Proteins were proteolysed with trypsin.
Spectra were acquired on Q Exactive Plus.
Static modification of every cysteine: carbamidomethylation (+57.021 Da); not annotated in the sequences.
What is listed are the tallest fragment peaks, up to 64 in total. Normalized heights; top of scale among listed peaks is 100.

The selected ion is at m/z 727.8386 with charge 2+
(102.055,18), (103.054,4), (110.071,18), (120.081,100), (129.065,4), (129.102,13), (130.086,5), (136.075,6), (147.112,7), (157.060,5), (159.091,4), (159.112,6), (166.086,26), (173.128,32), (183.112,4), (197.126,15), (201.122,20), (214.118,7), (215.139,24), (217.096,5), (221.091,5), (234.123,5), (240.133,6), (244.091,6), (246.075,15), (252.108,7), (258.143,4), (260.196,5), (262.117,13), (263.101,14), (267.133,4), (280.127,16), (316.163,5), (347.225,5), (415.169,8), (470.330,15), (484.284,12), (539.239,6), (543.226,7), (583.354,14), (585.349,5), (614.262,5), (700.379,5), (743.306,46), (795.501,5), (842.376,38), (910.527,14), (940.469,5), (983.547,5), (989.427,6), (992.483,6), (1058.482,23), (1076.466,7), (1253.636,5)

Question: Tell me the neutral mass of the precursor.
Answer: 1453.663 Da = 2 × (m/z − 1.00728).

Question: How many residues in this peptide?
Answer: The peptide has 12 residues.

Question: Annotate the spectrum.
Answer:
mz,ion
166.086,y1
280.127,y2
252.108,b2
415.169,b3
543.226,b4
614.262,b5
743.306,b6
842.376,b7
1076.466,b9
262.117,y2-H2O
263.101,y2-NH3
214.118,int VN
102.055,immonium E
110.071,immonium H
120.081,immonium F
136.075,immonium Y

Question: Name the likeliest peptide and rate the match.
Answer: NHYQAEVFSVNF (confidence 99%)